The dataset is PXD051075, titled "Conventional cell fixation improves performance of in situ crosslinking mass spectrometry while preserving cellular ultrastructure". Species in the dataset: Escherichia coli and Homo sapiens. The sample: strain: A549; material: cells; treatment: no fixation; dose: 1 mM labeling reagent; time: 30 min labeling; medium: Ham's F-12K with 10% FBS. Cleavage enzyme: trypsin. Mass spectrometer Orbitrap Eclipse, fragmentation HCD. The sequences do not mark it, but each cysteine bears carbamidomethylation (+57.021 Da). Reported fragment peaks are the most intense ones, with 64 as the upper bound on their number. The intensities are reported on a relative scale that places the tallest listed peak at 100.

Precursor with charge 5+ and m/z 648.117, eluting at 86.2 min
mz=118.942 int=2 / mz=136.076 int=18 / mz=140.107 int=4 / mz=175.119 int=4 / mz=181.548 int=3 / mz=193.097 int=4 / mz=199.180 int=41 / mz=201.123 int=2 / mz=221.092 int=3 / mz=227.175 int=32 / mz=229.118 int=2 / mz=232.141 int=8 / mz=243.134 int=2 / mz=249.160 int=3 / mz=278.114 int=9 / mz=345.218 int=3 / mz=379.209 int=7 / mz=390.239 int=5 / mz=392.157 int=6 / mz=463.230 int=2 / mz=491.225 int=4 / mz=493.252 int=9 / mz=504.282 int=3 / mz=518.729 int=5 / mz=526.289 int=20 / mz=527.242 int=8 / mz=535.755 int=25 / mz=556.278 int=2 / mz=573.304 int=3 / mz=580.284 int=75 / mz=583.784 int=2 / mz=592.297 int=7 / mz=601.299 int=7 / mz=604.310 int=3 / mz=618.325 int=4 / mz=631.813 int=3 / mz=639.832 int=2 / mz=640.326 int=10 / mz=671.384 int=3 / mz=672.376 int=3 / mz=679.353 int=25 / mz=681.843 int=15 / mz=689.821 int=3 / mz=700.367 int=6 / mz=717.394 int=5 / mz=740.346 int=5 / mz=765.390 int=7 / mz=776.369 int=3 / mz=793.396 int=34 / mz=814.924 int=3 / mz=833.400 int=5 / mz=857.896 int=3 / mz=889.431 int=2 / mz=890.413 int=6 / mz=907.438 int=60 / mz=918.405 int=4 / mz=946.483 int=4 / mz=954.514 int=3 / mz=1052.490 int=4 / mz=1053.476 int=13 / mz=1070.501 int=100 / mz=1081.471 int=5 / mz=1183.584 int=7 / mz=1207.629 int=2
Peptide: SAAREDDSIRPFK(prop)VETSDEEIHDLHQR
Confidence in the match: very low, 30%
Lower-ranked matches: none in contention
Precursor neutral mass: 3235.549 Da
Assignments: y1 (175.12); y9-NH3 2+ (580.28); y11 2+ (689.82); y12 2+ (740.35); b13 2+ (765.39); b14 2+ (814.92)